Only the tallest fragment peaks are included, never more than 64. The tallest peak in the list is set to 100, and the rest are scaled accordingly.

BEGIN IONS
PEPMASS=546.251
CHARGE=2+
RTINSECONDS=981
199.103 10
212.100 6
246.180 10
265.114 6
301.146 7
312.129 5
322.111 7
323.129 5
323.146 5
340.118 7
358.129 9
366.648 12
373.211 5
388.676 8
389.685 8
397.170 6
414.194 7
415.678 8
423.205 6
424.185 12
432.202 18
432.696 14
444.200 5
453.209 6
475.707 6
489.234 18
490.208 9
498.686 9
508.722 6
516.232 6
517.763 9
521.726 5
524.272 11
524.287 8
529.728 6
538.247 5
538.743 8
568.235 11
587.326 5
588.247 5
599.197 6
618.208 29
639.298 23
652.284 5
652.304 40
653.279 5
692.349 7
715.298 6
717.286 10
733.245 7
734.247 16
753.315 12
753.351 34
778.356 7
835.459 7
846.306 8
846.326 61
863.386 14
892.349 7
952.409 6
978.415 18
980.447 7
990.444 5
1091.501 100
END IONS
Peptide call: IDSHDYDVK
Confidence in the match: near certain, 99%
Modified residues: none | Molecular formula: C47H70N12O18 | Share of listed intensity explained: 36% | Backbone bonds with an ion: 5 of 8 | From protein: Translation initiation factor IF-3 (infC, B8H312) | Residues: 99-107 | Taxon: Caulobacter vibrioides | Neutral mass: 1090.487 Da | Specificity: one end was not made by the enzyme | Order not fixed by the main ion series: S3-H4, Y6-D7, V8-K9
Fragment annotation:
ion	m/z
y2	246.180
y4	524.272
y5	639.298
y7	863.386
y7++	432.202
y8	978.415
b4	453.209
b5	568.235
b7	846.326
p	1091.501

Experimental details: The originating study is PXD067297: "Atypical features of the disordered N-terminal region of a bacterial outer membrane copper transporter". The origin of the sample is Caulobacter vibrioides NA1000. The peptides result from digestion with trypsin. The measurements were made on timsTOF Pro.